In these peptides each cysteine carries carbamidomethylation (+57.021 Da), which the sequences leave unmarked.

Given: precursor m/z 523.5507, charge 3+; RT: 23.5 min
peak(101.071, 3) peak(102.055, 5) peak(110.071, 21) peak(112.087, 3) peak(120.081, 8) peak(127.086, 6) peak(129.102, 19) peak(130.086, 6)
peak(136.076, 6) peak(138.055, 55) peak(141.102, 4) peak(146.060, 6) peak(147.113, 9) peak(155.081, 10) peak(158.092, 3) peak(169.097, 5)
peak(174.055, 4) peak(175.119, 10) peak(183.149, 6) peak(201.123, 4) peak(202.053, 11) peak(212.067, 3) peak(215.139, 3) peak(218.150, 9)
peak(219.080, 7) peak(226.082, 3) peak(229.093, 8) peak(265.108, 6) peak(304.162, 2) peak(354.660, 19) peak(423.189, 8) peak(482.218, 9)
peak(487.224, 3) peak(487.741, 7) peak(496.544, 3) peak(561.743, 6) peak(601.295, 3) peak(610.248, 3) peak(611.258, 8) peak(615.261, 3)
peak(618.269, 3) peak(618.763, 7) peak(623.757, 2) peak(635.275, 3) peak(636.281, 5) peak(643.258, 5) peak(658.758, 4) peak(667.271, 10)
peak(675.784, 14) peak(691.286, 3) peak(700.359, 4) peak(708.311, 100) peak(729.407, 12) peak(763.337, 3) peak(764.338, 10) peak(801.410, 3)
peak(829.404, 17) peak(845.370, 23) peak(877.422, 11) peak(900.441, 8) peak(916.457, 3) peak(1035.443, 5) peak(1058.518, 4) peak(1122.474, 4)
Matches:
1. AM[Oxidation]NNSW[Trp->Kynurenin]HPECFR (fairly confident, 90%)
Precursor error: +0.4 ppm; Observed mass: 1567.630 Da; Order not shown by the fragments: A1-M2, C10-F11
Labelled peaks: 175.12: y1, 482.22: y3, 611.26: y4, 708.31: y5, 354.66: y5(2+), 845.37: y6, 423.19: y6(2+), 1035.44: y7, 1122.47: y8, 561.74: y8(2+), 618.76: y9(2+), 675.78: y10(2+), 219.08: b2, 158.09: y1-NH3, 691.29: y5-NH3, 610.25: y9-NH3(2+), 667.27: y10-NH3(2+), 155.08: b2-CH4SO, 229.09: int NN, 102.06: Imm-E, 110.07: Imm-H, 112.09: Imm-R-NH3, 120.08: Imm-F

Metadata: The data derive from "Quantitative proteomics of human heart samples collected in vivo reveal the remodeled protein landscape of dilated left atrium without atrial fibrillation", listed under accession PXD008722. The sample material stems from Homo sapiens. Sample details: material: right atrium biopsy; clinical group: mitral valve regurgitation; fraction: 4. Digestion of the proteins employed trypsin. The peptide ions were fragmented by HCD; the mass spectrometer was Q Exactive.